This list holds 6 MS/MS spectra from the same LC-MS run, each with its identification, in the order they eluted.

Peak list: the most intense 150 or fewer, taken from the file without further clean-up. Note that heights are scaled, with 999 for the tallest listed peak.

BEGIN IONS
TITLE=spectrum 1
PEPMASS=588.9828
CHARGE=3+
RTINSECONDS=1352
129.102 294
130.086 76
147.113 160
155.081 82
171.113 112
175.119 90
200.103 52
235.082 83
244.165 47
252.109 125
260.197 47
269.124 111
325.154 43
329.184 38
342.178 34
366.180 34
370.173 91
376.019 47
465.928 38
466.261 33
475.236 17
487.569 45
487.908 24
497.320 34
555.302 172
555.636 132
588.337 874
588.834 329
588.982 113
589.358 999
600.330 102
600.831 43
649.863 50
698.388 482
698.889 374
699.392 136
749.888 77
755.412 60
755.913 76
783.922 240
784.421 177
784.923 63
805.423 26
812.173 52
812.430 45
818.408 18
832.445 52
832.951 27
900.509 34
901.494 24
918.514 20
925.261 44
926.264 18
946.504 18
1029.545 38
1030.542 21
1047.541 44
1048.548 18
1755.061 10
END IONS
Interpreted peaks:
m/z 147.113: y1 +K
m/z 244.165: y2 +P
m/z 600.330: y13^2+
m/z 649.863: y14^2+ +V
m/z 698.388: y15^2+ +P
m/z 755.412: y16^2+ +N
m/z 783.922: y17^2+ +G
m/z 832.445: y18^2+ +P
m/z 555.302: y18^3+
m/z 370.173: b4
m/z 129.102: y1-H2O
m/z 130.086: y1-NH3
m/z 171.113: a2
m/z 342.178: a4
m/z 588.982: p^3+
m/z 155.081: internal PG
m/z 269.124: internal PGN
m/z 366.180: internal PGNP
m/z 555.636: y18^3+ 13C
m/z 600.831: y13^2+ 13C
m/z 698.889: y15^2+ 13C
m/z 699.392: y15^2+ 13C2
m/z 755.913: y16^2+ 13C
m/z 784.421: y17^2+ 13C
m/z 784.923: y17^2+ 13C2
m/z 832.951: y18^2+ 13C
Likeliest peptide: TPGNPVSSARKPGSAGGPK
Assignment confidence: 90%

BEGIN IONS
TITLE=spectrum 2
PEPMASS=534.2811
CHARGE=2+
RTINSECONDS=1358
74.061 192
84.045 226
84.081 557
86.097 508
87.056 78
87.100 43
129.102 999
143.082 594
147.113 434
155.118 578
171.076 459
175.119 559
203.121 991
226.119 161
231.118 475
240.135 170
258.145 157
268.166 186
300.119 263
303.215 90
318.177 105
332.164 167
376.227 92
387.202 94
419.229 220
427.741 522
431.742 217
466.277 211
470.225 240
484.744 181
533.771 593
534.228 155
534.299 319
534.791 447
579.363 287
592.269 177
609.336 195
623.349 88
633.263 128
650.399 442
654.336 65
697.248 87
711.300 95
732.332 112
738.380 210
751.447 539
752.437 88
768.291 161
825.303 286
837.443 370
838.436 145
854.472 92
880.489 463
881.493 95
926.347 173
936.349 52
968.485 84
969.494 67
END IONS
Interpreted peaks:
m/z 147.113: y1 +K
m/z 318.177: y3 +NG
m/z 609.336: y5 +KY
m/z 738.380: y6 +E
m/z 837.443: y7 +V
m/z 419.229: y7^2+
m/z 968.485: y8 +M
m/z 484.744: y8^2+
m/z 231.118: b2 +VM
m/z 129.102: y1-H2O
m/z 203.121: a2
m/z 84.045: imm E-H2O
m/z 84.081: imm K-NH3
m/z 87.056: imm N
m/z 969.494: y8 13C
Likeliest peptide: VMVEKYNGK
Assignment confidence: 99%

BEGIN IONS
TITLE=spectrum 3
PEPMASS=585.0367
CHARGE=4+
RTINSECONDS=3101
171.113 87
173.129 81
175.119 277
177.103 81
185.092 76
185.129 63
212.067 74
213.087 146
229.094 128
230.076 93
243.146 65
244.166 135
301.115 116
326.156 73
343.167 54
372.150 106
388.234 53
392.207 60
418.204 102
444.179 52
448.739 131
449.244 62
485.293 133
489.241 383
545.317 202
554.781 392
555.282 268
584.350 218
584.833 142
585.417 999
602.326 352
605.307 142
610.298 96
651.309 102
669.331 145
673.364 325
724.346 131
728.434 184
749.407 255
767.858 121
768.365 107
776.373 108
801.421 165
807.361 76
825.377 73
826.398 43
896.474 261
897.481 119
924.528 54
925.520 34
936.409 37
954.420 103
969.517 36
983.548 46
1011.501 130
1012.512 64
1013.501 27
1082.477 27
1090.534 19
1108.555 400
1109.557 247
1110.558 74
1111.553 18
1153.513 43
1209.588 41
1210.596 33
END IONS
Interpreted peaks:
m/z 175.119: y1 +R
m/z 545.317: y5
m/z 749.407: y7 +GF
m/z 896.474: y8 +F
m/z 448.739: y8^2+
m/z 1011.501: y9 +D
m/z 1108.555: y10 +P
m/z 554.781: y10^2+
m/z 605.307: y11^2+ +T
m/z 776.373: y14^2+ +NNN
m/z 171.113: b2 +IG
m/z 1090.534: y10-H2O
m/z 767.858: y14-NH3^2+
m/z 185.092: internal PD-CO
m/z 213.087: internal PD
m/z 229.094: internal NN
m/z 230.076: internal GGD
m/z 301.115: internal GGDA
m/z 449.244: y8^2+ 13C
m/z 555.282: y10^2+ 13C
m/z 768.365: y14-NH3^2+ 13C
m/z 897.481: y8 13C
m/z 1012.512: y9 13C
m/z 1109.557: y10 13C
m/z 1110.558: y10 13C2
m/z 1111.553: y10 13C3
Likeliest peptide: IGGDAATTVNNNTPDFGFGGQKR
Assignment confidence: 90%
Looks chimeric with: GFKFDETEQALANER, charge 3, m/z 585.62; its peaks: y3 418.204, y4 489.241, y5 602.326, y6 673.364, y7 801.421, b7 825.377, b8 954.420, b9 1082.477, b10 1153.513

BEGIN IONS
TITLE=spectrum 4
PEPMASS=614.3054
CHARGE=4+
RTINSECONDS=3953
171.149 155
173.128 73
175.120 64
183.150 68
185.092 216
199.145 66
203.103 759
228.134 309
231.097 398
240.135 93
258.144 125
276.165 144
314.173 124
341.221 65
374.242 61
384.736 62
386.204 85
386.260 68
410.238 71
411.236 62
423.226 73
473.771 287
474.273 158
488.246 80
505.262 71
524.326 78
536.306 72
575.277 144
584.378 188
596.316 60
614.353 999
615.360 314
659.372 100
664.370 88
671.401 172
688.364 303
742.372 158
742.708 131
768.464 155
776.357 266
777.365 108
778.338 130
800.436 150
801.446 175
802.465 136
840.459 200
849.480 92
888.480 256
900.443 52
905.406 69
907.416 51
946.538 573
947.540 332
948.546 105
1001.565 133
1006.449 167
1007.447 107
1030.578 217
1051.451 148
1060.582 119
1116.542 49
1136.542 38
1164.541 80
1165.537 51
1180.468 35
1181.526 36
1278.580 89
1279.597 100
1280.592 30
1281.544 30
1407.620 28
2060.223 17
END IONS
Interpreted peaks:
m/z 423.226: y3 +FEK
m/z 536.306: y4 +L
m/z 664.370: y5 +Q
m/z 849.480: y7 +GK
m/z 946.538: y8 +P
m/z 473.771: y8^2+
m/z 1060.582: y9 +N
m/z 659.372: y12^2+ +GSL
m/z 231.097: b2 +TE
m/z 778.338: b6
m/z 1006.449: b8 +ID
m/z 1281.544: b11 +MGS
m/z 258.144: y2-H2O
m/z 203.103: a2
m/z 411.236: internal PGKQ
m/z 474.273: y8^2+ 13C
m/z 947.540: y8 13C
m/z 948.546: y8 13C2
m/z 1007.447: b8 13C
Likeliest peptide: TEFDREIDMGSLNPGKQLFEK
Assignment confidence: 99%

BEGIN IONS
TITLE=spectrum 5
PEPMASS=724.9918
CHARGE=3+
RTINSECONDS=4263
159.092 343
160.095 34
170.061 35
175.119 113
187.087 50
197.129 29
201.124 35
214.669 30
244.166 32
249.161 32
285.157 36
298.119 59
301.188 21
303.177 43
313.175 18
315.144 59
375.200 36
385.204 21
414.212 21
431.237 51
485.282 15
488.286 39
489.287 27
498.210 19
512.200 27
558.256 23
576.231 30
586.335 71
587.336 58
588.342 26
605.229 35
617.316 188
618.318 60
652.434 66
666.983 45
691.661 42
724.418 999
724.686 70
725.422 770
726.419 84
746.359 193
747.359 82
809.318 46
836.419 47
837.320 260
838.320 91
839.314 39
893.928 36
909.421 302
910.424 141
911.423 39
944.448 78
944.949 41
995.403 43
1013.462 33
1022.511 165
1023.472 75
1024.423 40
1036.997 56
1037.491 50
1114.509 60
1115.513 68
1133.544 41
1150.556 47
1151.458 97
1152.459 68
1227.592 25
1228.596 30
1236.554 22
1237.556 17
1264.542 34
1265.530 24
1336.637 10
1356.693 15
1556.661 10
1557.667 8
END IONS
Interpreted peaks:
m/z 175.119: y1 +R
m/z 303.177: y2 +Q
m/z 431.237: y3 +Q
m/z 617.316: y4 +W
m/z 746.359: y5 +E
m/z 909.421: y6 +Y
m/z 1022.511: y7 +L
m/z 1150.556: y8 +Q
m/z 1336.637: y9 +W
m/z 605.229: b5
m/z 837.320: b7 +TM
m/z 512.200: b8^2+ +W
m/z 1151.458: b9 +Q
m/z 576.231: b9^2+
m/z 1264.542: b10 +L
m/z 1556.661: b12 +YE
m/z 414.212: y3-NH3
m/z 1133.544: y8-NH3
m/z 1236.554: a10
m/z 315.144: internal WQ
m/z 159.092: imm W
m/z 160.095: imm W 13C
m/z 618.318: y4 13C
m/z 747.359: y5 13C
m/z 838.320: b7 13C
m/z 910.424: y6 13C
m/z 911.423: y6 13C2
m/z 1152.459: b9 13C
m/z 1237.556: a10 13C
m/z 1557.667: b12 13C
Likeliest peptide: SMRDDTMWQLYEWQQR
Assignment confidence: 99%

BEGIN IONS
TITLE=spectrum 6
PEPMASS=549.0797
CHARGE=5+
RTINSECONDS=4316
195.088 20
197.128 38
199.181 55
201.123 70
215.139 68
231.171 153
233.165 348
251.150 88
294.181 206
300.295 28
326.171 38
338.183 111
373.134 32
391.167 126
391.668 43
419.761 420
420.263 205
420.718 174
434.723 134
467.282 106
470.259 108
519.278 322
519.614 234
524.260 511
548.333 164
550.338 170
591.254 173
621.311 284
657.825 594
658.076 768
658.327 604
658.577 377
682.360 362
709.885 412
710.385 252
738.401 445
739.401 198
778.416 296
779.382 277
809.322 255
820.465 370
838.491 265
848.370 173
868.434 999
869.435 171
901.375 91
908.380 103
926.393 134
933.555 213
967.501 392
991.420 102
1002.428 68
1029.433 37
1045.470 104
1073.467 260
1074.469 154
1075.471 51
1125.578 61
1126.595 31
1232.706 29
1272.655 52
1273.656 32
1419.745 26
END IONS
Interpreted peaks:
m/z 294.181: y2 +FK
m/z 197.128: y3^2+ +V
m/z 820.465: y7
m/z 933.555: y8 +L
m/z 467.282: y8^2+
m/z 1232.706: y11 +DAL
m/z 709.885: y13^2+ +GE
m/z 778.416: y14^2+ +H
m/z 519.278: y14^3+
m/z 848.370: b15^2+
m/z 233.165: a2
m/z 373.134: internal GEDA
m/z 519.614: y14^3+ 13C
m/z 710.385: y13^2+ 13C
Likeliest peptide: LFDRGDFYTAHGEDALLAAREVFK
Assignment confidence: 90%

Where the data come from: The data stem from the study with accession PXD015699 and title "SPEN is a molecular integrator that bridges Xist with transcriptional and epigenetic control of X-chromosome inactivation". Origin (species): Mus musculus. Sample conditions: material: nuclear extract; extract: GFP-trap immunoprecipitate. Proteins were subjected to digestion with trypsin. Fragmentation: HCD; instrument: Q Exactive HF-X.